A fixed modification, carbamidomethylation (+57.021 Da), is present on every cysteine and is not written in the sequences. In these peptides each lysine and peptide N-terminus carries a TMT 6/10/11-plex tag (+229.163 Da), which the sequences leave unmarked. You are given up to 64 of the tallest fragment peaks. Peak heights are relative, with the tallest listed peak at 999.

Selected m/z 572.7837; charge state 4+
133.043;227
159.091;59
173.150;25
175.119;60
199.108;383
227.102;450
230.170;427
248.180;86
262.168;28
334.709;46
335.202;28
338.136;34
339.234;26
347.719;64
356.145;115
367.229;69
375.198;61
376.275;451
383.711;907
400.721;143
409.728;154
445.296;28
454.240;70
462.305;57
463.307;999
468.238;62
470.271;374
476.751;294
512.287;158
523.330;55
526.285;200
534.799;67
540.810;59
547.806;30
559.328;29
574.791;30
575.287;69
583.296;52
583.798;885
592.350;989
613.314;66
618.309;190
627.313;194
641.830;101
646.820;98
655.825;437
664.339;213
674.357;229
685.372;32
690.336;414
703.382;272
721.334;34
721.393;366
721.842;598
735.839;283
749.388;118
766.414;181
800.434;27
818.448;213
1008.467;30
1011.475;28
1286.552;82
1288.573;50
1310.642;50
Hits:
1. HRQDWVDSGCPEESK - 0.99
Monoisotopic mass: 2287.1057 Da
Mass error: -0.0 ppm
Explained intensity: 76%
Cleavages seen: 13 of 14
Protein: Plexin domain-containing protein 2 (PLXDC2, Q6UX71)
Protein's organism: Homo sapiens
Precursor neutral mass: 2287.106 Da
Order not fixed by the main ion series: Q3-D4
Ions assigned:
- 463.307: y2+
- 592.350: y3+
- 383.711: b4++
- 583.798: b7++
- 376.275: y1+
- 227.102: internal-PE
- 655.825: b9++
- 230.170: whole tag
- 199.108: internal-PE-CO
- 721.393: y4+
- 476.751: b5++
- 735.839: b10++
- 703.382: y4-H2O+
- 133.043: immonium C(cam)
- 818.448: y5+
- 526.285: b6++
- 627.313: b8++
- 618.309: b8-H2O++
- 766.414: b4+
- 409.728: y5++
- 400.721: y5-H2O++
- 749.388: b4-NH3+
- 356.145: internal-PEE
- 646.820: b9-H2O++
- 367.229: b1+
- 575.287: b7-NH3++
- 468.238: b5-NH3++
- 375.198: b4-NH3++
- 159.091: immonium W
- 523.330: b2+
- 1310.642: b9+
- 338.136: internal-PEE-H2O
- 574.791: b7-H2O++
- 262.168: b2++
- 445.296: y2-H2O+
- 800.434: y5-H2O+
- 339.234: a1+

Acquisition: The analysed material came from Homo sapiens. Sample conditions: material: lung tissue; clinical group: never-smoker lung adenocarcinoma without EGFR or ALK alteration; extract: tryptic peptides, high-pH reversed-phase fraction, global proteome; fraction: 12. Protein cleavage by trypsin. Instrument used: Q Exactive. Fragmentation used: HCD.